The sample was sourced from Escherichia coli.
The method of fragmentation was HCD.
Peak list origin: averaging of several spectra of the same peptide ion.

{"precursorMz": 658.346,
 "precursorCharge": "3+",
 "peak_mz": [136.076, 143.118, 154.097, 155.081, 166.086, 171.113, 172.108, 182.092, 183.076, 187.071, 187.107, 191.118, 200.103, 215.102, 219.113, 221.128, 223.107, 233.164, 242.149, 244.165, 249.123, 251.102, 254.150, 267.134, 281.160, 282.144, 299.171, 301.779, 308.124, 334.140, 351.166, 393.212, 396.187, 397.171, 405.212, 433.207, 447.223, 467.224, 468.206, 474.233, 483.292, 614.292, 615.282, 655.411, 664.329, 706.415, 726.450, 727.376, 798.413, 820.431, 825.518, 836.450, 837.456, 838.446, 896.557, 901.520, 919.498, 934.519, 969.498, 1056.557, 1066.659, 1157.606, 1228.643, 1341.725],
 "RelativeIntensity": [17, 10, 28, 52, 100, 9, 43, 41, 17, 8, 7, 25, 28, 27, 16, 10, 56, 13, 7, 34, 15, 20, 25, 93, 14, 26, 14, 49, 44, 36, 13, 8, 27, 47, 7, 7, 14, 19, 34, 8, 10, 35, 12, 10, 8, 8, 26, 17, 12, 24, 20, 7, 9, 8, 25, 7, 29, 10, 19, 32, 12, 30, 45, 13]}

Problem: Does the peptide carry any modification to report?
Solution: No, there is none to report.

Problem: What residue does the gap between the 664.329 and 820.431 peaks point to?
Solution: The match is arginine (R): gap 156.102, residue mass 156.101.

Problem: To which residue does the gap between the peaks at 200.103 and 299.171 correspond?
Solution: The step is 99.068; valine (V) has residue mass 99.068 and matches it.

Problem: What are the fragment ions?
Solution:
166.086 y1
267.134 y2
397.171 b4-NH3
1228.643 y11
172.108 a2
182.092 b2-H2O
334.140 internal DAF
614.292 b6-H2O
468.206 b5-NH3
1056.557 y9
1157.606 y10
919.498 y8
200.103 b2
215.102 internal VD
396.187 b4-H2O
282.144 b3-NH3
191.118 internal AF-CO
820.431 y7
467.224 b5-H2O
183.076 b2-NH3
727.376 b7-H2O
219.113 internal AF
249.123 y2-H2O
447.223 internal DAFI
299.171 b3
281.160 b3-H2O
1341.725 y12
798.413 b8-H2O
615.282 b6-NH3
143.118 internal AV-CO
171.113 internal AV
664.329 y6
187.071 internal DA
433.207 internal VDAF
187.107 internal SV

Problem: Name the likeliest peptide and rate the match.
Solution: QAVDAFIATHVRPNSVTF
Reliability: secure, 99%

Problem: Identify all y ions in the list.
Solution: y1, y2, y6, y7, y8, y9, y10, y11 and y12.

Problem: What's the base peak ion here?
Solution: For m/z 166.086, the assignment is y1: the last residue (F), charge 1+.